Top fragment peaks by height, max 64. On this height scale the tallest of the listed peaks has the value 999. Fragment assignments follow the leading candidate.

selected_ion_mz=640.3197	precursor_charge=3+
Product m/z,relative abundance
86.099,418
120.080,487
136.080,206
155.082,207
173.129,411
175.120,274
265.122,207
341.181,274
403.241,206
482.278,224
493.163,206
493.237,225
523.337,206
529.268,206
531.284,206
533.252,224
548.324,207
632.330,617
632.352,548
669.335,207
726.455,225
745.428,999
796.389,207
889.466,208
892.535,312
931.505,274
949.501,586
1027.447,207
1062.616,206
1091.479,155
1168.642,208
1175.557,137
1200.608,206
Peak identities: 175.120 y1 | 531.284 y4 | 632.330 y5 | 949.501 y8 | 1027.447 b9 | 931.505 y8-H2O | 173.129 a2 | 120.080 imm. F
Assignment: SLYEGFC[Carbamidomethyl]LGFLTQLDR, high
Modified residues: carbamidomethylation on C7; Molecular formula: C87H131N21O26S; Precursor mass error: +4.1 ppm; Matched intensity: 32%; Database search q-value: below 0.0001; Protein: Midasin (MDN1, Q9NU22); Location: 985-1000; Species: Homo sapiens; Neutral mass: 1917.937 Da; Residues the ladder does not order: S1-L8, F10-L11, Q13-D15

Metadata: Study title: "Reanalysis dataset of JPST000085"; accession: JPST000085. This one is from Homo sapiens. Experimental condition: strain: 585A1 induced pluripotent stem cell line; material: cells. The protease used was trypsin. Spectra were acquired on TripleTOF 5600.